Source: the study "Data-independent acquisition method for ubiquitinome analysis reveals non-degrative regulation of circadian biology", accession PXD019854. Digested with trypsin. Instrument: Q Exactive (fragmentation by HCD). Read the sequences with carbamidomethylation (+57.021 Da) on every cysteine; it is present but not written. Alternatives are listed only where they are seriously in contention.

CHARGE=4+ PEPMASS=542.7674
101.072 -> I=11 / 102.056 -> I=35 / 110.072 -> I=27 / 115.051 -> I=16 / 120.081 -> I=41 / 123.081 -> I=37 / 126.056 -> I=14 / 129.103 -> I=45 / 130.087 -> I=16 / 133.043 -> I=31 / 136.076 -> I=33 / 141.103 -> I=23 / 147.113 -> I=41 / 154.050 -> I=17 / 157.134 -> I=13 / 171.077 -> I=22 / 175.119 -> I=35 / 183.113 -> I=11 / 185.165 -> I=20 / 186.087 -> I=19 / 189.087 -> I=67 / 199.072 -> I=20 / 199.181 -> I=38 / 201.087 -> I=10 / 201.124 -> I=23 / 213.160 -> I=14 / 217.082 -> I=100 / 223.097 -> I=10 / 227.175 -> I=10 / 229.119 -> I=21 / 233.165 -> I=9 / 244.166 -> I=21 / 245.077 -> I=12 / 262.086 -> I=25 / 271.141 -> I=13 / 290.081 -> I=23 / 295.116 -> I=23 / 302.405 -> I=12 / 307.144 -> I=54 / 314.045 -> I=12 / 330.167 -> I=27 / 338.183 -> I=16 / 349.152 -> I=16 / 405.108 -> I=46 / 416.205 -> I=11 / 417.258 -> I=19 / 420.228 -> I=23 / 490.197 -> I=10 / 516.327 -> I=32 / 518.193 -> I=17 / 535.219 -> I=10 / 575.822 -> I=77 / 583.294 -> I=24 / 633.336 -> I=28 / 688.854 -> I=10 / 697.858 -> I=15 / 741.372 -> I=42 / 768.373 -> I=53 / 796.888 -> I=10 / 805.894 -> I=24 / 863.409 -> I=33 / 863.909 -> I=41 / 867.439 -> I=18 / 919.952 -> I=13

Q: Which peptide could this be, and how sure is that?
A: SEILDESEDYRDTVVK[GG]R, 0.99

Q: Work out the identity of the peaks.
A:
  102.056 imm. E
  136.076 imm. Y
  175.119 y1+
  189.087 a2+
  199.072 b2-H2O+
  217.082 b2+
  330.167 b3+
  417.258 y2+
  516.327 y3+
  575.822 y8++
  633.336 y9++
  688.854 y10-H2O++
  697.858 y10++
  741.372 y11++
  796.888 y12-H2O++
  805.894 y12++
  863.409 y13++
  863.909 y13++ isotope
  919.952 y14++

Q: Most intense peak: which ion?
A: The peak at m/z 217.082 comes from b2+, that is, the first 2 residues (SE), charge 1+.